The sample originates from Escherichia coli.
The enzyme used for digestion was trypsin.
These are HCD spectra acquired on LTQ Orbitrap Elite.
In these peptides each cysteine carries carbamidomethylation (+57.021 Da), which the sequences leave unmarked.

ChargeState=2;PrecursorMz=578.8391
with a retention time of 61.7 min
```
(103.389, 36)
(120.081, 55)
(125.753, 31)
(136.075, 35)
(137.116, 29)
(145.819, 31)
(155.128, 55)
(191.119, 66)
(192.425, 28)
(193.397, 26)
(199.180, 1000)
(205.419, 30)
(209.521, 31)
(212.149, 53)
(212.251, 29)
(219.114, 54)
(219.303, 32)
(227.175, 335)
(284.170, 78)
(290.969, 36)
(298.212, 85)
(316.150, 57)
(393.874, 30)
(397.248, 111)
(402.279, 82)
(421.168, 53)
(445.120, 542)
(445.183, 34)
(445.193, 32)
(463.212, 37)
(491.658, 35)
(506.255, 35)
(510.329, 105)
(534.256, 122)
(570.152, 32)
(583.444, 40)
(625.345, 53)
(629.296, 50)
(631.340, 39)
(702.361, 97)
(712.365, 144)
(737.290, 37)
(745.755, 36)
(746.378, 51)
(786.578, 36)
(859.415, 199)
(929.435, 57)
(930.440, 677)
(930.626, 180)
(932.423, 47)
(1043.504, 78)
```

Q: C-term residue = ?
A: Lysine [K].

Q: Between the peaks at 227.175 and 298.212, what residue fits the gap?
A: A difference of 71.037 is observed; it matches alanine (A), residue mass 71.037.

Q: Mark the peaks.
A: [(155.128, "y1 +K(+8)"), (284.170, "y2 +E"), (397.248, "y3 +L"), (510.329, "y4 +L"), (625.345, "y5 +D"), (227.175, "b2 +LI"), (298.212, "b3 +A"), (137.116, "y1-H2O"), (199.180, "a2"), (316.150, "int SDL"), (421.168, "int AFSD"), (463.212, "int FSDL"), (120.081, "imm. F")]

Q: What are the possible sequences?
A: LIAFSDLLEK(+8) (0.99)

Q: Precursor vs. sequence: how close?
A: Calculation gives m/z 578.8388, hence an error of +0.5 ppm.